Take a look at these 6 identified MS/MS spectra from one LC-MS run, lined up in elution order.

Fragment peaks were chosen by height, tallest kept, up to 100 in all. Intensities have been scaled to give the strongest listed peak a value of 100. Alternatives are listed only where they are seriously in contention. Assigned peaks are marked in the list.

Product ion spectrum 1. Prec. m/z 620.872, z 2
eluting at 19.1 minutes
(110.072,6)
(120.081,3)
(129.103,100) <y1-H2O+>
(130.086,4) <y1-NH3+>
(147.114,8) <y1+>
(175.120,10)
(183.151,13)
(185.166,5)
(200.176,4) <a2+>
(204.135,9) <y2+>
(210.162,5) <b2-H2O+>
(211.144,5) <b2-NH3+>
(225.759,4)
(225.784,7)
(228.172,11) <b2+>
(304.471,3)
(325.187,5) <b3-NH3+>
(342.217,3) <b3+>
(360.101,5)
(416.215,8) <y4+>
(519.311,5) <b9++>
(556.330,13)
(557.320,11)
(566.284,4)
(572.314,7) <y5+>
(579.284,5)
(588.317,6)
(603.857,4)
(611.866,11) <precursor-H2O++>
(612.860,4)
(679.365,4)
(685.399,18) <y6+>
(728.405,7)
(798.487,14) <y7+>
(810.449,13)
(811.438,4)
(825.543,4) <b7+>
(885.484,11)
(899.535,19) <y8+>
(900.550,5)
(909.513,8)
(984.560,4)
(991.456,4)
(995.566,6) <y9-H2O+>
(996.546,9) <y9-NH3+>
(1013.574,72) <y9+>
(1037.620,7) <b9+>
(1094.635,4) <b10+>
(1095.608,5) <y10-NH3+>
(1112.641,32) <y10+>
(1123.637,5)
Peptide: KVNTLIRPDGK
Assignment confidence: 99%

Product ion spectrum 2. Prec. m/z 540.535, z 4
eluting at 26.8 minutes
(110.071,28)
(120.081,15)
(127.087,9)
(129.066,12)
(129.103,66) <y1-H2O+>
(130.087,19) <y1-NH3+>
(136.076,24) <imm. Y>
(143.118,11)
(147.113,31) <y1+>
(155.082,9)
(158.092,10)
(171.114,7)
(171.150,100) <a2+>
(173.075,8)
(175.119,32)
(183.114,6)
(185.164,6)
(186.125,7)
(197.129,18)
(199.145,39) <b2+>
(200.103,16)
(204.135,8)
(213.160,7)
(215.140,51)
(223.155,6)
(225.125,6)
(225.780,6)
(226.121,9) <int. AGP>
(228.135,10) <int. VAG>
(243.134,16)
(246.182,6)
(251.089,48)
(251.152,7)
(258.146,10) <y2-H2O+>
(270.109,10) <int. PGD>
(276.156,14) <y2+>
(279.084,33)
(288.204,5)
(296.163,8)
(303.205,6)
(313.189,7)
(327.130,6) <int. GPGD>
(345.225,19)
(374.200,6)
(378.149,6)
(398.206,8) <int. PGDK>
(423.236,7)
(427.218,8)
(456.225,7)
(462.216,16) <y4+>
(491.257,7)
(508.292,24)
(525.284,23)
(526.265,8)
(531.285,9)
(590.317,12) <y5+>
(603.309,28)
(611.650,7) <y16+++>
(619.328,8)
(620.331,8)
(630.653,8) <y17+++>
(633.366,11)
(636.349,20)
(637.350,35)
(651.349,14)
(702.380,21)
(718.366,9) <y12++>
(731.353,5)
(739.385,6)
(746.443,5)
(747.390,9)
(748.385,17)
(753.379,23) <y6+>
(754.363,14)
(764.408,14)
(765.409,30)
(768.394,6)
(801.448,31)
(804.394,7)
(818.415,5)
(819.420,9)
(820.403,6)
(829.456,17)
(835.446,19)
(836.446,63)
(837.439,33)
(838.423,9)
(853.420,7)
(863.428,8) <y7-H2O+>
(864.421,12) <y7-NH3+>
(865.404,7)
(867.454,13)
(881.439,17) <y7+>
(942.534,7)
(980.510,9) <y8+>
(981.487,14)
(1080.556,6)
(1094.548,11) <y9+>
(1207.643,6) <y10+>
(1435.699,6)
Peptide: VVAGPGDKPMINVQYKGEEK
Assignment confidence: 99%
Likely co-fragmented peptide: ELAQQYGIR, charge 2, m/z 539.29; its peaks: y1+ at 175.119 | b2+ at 243.134 | y2+ at 288.204 | y3+ at 345.225 | y4+ at 508.292 | y5+ at 636.349 | y6+ at 764.408 | y7+ at 835.446

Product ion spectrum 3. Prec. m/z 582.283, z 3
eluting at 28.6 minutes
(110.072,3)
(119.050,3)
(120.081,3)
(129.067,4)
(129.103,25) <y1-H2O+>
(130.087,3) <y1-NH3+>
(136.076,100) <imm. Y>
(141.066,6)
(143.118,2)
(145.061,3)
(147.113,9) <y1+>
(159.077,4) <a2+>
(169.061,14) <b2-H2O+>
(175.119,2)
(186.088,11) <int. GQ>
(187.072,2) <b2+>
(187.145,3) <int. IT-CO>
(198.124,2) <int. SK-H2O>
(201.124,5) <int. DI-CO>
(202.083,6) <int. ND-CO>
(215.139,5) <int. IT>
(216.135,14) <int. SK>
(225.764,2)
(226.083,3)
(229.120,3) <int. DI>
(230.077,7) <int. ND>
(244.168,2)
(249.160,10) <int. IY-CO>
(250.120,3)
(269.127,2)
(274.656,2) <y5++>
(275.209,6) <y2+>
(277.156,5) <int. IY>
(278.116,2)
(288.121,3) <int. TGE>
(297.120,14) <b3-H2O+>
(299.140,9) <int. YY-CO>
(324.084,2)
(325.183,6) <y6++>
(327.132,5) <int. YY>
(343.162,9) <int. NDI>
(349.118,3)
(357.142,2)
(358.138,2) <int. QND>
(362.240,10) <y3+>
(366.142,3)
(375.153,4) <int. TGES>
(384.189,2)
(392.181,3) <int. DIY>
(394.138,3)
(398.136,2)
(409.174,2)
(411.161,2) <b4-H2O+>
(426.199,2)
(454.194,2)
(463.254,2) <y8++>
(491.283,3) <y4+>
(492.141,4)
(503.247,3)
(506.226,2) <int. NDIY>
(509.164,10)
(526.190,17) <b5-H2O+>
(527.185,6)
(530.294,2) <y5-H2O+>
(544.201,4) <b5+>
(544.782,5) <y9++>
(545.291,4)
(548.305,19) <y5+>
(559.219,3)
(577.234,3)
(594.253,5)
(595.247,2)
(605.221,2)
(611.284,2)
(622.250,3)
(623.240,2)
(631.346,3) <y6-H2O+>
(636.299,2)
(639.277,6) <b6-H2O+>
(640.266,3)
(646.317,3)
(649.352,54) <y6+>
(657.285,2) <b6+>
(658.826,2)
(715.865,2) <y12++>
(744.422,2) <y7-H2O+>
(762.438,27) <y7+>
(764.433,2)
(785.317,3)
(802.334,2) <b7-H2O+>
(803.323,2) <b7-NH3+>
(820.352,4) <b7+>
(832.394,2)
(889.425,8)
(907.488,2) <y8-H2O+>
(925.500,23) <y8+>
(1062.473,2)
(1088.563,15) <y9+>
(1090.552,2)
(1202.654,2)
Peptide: EGQNDIYYITGESKK
Assignment confidence: 99%

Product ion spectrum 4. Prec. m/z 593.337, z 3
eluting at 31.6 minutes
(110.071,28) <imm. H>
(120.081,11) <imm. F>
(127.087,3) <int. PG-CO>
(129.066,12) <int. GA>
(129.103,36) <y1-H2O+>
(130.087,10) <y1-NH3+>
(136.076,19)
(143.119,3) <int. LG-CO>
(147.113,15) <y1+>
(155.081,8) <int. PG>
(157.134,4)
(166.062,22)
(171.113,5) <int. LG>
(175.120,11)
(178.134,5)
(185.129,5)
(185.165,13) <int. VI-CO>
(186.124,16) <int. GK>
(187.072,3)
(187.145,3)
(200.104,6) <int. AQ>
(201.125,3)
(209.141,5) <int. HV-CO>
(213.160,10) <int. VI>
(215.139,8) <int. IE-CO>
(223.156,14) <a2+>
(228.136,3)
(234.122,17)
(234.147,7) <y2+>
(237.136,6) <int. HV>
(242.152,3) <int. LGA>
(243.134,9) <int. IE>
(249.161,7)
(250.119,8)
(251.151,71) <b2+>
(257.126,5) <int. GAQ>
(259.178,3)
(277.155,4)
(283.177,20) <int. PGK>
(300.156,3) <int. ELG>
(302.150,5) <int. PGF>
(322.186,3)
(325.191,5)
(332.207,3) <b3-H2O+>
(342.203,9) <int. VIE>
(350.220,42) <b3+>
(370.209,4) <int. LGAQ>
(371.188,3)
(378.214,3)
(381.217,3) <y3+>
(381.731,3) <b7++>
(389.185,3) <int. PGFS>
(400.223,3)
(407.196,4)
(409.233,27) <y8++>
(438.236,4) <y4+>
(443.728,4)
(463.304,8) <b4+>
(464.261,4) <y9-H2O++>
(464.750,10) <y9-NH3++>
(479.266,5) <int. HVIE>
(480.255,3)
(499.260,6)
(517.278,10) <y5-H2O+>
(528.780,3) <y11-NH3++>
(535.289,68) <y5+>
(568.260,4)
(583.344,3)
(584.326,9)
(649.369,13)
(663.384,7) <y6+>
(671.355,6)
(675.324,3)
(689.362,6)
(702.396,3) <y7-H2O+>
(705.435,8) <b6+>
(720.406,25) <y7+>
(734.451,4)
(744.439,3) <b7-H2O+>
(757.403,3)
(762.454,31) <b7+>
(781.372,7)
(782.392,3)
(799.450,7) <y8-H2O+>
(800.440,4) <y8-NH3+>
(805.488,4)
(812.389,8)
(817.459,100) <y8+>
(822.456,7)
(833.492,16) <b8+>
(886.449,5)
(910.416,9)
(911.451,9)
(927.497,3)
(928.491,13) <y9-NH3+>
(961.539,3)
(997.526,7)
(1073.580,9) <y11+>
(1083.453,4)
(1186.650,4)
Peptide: LHVIELGAQPGKPGFSK
Assignment confidence: 99%

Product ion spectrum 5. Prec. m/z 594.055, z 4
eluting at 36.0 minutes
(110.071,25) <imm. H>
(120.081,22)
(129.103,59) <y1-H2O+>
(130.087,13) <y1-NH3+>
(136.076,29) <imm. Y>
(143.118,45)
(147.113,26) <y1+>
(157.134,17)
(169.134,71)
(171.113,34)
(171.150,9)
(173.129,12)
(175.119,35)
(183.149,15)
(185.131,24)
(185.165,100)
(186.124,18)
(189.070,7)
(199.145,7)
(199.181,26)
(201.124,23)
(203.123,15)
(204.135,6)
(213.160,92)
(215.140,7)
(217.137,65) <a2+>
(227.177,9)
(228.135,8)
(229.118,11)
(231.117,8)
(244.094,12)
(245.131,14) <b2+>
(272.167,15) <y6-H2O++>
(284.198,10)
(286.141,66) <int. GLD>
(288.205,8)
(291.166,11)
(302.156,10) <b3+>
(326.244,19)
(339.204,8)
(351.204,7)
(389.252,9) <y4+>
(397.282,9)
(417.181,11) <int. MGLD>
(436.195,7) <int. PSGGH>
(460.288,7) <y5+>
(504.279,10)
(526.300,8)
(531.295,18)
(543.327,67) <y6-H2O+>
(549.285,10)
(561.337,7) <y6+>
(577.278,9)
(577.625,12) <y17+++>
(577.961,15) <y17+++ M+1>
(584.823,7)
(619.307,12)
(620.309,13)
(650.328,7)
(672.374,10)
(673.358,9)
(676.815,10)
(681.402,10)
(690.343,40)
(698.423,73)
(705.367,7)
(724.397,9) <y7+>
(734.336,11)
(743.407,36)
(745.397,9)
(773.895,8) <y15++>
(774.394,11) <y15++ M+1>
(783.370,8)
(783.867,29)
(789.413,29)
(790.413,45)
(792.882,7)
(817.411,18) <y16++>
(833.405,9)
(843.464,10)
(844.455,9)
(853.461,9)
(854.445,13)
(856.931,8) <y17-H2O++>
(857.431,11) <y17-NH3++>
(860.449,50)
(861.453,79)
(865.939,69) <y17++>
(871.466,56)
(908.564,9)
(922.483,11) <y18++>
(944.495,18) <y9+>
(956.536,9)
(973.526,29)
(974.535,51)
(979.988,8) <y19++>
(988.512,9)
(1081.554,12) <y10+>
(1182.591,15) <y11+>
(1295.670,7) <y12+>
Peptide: IMGLDLPSGGHLTHGYYTAGGKK
Assignment confidence: 99%

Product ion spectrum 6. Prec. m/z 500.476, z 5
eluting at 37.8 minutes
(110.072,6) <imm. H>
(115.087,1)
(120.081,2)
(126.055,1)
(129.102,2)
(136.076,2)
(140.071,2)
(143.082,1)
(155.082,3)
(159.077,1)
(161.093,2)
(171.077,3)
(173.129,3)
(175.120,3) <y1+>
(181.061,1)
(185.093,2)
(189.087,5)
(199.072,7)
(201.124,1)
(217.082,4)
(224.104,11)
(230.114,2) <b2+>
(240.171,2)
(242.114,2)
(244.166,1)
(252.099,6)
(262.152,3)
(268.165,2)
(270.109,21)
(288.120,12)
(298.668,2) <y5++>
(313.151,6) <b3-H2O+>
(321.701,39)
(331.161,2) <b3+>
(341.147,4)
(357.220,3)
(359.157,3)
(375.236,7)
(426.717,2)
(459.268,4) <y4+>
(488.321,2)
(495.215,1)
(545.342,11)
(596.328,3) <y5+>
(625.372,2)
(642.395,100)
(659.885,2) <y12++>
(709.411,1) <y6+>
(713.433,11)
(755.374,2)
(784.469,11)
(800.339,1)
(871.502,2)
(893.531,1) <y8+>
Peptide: QTTSNVGHLNKPSIQALIHGLNR
Assignment confidence: 90%

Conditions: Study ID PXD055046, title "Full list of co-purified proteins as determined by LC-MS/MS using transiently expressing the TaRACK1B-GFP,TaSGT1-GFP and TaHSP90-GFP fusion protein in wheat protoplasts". Sample from Triticum aestivum. GFP-tagged wheat proteins TaRACK1B, TaSGT1 and TaHSP90 were transiently expressed in wheat protoplasts and immunoprecipitated to identify their co-purifying interacting proteins by LC-MS/MS. Each run holds the pull-down of one bait protein. Sample conditions: material: protoplasts; genotype: transient expression of TaSGT1-GFP; treatment: bait TaSGT1-GFP; time: 16 h after transfection; extract: immunoprecipitation eluate. Cleaved with trypsin. Acquired with HCD fragmentation.